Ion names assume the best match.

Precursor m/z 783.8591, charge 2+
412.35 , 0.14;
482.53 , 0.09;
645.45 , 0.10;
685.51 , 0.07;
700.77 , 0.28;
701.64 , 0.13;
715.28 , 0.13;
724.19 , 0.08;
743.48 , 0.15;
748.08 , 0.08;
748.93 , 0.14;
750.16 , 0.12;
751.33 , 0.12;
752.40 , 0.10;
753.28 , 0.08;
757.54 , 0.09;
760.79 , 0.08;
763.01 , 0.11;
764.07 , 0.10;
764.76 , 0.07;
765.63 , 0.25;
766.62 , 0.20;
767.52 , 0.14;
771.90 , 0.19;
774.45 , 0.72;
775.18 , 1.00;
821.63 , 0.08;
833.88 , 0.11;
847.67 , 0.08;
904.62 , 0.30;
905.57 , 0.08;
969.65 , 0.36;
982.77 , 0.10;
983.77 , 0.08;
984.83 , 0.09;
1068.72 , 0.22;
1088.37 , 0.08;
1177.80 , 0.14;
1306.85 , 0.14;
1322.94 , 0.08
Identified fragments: 847.67 [y7]; 904.62 [y8 +G]; 1177.80 [y10 +SW]; 1306.85 [y11 +E]; 645.45 [b5-H2O]; 775.18 [precursor-H2O 2+]; 905.57 [y8 isotope]
Candidate peptides: {"M[Oxidation]IESWGEATEELR": "90%"}
Mods: oxidation on M1; Monoisotopic mass: 1565.7032 Da; Cleavages seen: 4 of 12; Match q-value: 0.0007

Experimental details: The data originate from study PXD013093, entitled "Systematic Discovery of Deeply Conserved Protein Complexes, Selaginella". organism=Selaginella moellendorffii. Conditions of this sample: run type: fraction series; material: green tissue; extract: native protein extract, size exclusion chromatography; fraction: SEC fraction 05. Digestion protease: trypsin. Instrument | Orbitrap Fusion Lumos. Fragment tolerance: 0.5 m/z.